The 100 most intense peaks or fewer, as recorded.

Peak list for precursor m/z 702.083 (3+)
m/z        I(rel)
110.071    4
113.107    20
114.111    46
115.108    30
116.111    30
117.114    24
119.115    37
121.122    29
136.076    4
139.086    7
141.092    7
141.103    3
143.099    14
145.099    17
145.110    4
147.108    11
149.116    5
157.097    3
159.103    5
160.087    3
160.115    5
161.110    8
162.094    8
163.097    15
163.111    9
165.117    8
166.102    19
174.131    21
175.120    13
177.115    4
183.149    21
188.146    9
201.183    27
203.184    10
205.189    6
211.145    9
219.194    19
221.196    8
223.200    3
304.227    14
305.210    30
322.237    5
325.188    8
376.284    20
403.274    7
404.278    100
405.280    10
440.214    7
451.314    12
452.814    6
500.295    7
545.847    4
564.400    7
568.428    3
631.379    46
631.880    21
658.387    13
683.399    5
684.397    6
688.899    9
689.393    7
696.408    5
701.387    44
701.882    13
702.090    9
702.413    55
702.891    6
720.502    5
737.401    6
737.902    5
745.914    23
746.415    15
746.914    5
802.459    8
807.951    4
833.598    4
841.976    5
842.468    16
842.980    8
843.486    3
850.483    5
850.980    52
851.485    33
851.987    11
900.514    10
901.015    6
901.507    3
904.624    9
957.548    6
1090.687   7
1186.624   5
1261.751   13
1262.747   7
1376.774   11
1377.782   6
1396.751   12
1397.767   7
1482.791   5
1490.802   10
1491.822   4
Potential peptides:
* [+304.2054]-VPINDGNGEAILK[+304.2054]R (prob. 99%)
Matched intensity: 59%; Bonds covered: 11 of 13; Source protein: Complement C3 (C3, Q2UVX4); Residues: 290-303; Stretches of unproven order: G8-E9, L12-K13
Peak labels: b1 404.278; y13²⁺ 850.980; y9²⁺ 631.379; reporter 114.111; reporter 119.115; y13²⁺+i 851.485; intact tag 305.210; reporter 115.108; reporter 116.111; reporter 121.122; reporter 117.114; y11²⁺ 745.914; internal PI-CO 183.149; y9²⁺+i 631.880; a1 376.284; reporter 113.107; y13-NH3²⁺ 842.468; y11²⁺+i 746.415; y9 1261.751; y1 175.120; y13²⁺+2i 851.987; y10 1376.774; b6 900.514; y11 1490.802; b1+i 405.280; internal PI 211.145; y5 904.624; y10²⁺ 688.899; internal PIN 325.188; y12²⁺ 802.459; y7 1090.687; y9+i 1262.747; internal PIND 440.214; y11-NH3²⁺ 737.401; y5²⁺ 452.814; y10+i 1377.782; p-NH3³⁺ 696.408; y3 720.502; y11-NH3²⁺+i 737.902; y13-H2O²⁺ 841.976; y11²⁺+2i 746.914; y7²⁺ 545.847; y4 833.598

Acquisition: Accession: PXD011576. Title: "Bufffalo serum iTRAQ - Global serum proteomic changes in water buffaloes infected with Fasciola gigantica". Taxonomy: Bos taurus. The study examines how infection with the liver fluke Fasciola gigantica changes the serum proteome of water buffaloes, in search of diagnostic biomarkers. Infected and mock-infected buffaloes were sampled at 3, 42 and 70 days post-infection, and pooled serum samples were compared by iTRAQ 8-plex labelling. Selected proteins were then validated by PRM. Sample conditions: material: serum; extract: abundant protein depletion (ProteoMiner), tryptic peptides. Digestion protease: trypsin. The instrument was LTQ Orbitrap, and the fragmentation method was HCD.